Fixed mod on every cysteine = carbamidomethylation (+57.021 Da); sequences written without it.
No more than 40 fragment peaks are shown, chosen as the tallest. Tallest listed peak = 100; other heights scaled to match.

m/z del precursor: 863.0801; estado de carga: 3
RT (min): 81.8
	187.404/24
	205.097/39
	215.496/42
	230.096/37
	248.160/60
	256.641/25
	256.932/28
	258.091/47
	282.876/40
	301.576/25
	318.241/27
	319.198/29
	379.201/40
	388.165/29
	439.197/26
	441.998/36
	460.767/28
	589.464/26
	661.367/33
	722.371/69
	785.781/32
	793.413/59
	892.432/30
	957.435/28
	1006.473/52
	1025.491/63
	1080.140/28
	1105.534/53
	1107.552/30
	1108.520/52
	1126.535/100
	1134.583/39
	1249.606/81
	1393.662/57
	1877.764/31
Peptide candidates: {"AVETSHGTIETPCVVNCAGVWATK": 0.90}
Mods: only the fixed ones | Molecular formula: C110H175N31O37S2 | Calculated mass: 2586.2207 Da | Precursor error: -0.8 ppm | Cleavages seen: 8 of 23 | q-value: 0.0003 | Protein match: Sarcosine dehydrogenase, mitochondrial (SARDH, A0A671WXX2) | Observed mass: 2586.218 Da | Order not fixed by the main ion series: A1-E10, P12-V14, C17-A18, G19-W21, T23-K24
Fragment matches: 248.160 [y2], 319.198 [y3], 388.165 [internal CAGV], 661.367 [y6], 892.432 [y8], 1006.473 [y9], 1025.491 [b10], 1105.534 [y10], 1108.520 [b11-H2O], 1126.535 [b11], 1249.606 [y23-H2O++]

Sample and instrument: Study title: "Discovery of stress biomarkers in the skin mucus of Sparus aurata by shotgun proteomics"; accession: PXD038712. The origin of the sample is Sparus aurata. Sample details: material: skin mucus; treatment: hypoxia. Enzymatic digestion was performed using trypsin. Measured on Q Exactive.